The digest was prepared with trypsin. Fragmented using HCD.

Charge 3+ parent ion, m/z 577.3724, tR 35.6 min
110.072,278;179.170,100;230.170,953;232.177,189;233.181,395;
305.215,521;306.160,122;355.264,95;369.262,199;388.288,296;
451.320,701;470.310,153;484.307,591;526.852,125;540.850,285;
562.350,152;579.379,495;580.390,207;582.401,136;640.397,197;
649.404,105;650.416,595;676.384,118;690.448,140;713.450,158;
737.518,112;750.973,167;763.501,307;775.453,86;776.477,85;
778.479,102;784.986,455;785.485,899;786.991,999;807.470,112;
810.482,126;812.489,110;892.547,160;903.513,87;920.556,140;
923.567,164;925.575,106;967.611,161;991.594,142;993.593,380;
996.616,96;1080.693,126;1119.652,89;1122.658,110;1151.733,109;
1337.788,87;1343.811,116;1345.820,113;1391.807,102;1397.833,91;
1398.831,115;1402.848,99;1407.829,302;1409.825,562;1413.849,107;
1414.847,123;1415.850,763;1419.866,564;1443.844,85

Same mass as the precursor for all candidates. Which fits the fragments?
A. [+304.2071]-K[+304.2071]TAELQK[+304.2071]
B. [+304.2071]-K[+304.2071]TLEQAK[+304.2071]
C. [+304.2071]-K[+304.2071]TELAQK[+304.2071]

Option C. The b and y ion matches total 8 for A, 9 for B and 14 for C.

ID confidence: confident
Matched peaks: 451.320 -> y1 | 579.379 -> y2 | 650.416 -> y3 | 763.501 -> y4 | 892.547 -> y5 | 993.593 -> y6 | 737.518 -> b1 | 369.262 -> b1++ | 967.611 -> b3 | 484.307 -> b3++ | 1080.693 -> b4 | 540.850 -> b4++ | 1151.733 -> b5 | 640.397 -> b6++ | 562.350 -> y2-NH3 | 305.215 -> cleaved tag